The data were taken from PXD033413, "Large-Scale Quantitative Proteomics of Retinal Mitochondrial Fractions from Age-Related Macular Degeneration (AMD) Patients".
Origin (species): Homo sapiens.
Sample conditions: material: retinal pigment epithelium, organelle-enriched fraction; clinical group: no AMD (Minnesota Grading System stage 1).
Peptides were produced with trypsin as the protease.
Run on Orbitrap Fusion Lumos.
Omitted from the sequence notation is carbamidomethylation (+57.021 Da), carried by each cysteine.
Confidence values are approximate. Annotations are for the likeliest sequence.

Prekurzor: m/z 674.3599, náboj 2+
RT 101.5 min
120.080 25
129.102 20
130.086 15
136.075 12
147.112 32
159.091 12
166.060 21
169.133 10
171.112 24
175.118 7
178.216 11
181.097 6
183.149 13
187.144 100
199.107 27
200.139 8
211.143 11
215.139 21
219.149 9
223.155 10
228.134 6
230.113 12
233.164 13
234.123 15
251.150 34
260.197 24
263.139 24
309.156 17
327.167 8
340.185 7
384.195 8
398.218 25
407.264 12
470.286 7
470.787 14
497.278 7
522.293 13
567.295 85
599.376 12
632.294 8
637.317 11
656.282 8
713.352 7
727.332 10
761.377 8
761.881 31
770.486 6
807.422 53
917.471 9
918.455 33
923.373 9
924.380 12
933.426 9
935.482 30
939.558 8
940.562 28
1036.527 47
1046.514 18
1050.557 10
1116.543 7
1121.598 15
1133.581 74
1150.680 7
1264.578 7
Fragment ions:
m/z 147.11: y1
m/z 260.20: y2
m/z 407.26: y3
m/z 522.29: y4
m/z 637.32: y5
m/z 807.42: y7
m/z 935.48: y8
m/z 1036.53: y9
m/z 1133.58: y10
m/z 567.30: y10 2+
m/z 215.14: b2
m/z 129.10: y1-H2O
m/z 130.09: y1-NH3
m/z 917.47: y8-H2O
m/z 918.46: y8-NH3
m/z 187.14: a2
m/z 171.11: internal GI
m/z 181.10: internal PT-H2O
m/z 183.15: internal LP-CO
m/z 199.11: internal PT
m/z 211.14: internal LP
m/z 230.11: internal TQ
m/z 309.16: internal PTQ-H2O
m/z 327.17: internal PTQ
m/z 120.08: Imm-F
Proposed peptides:
#1 TLPTQGIDDFLK (near certain, 99%)
Share of listed intensity explained: 60%; Bonds covered: 9 of 11; Source protein: Cytochrome P450 4F11 (CYP4F11, Q9HBI6); Location: 277-288; Peptide ends: one end was not made by the enzyme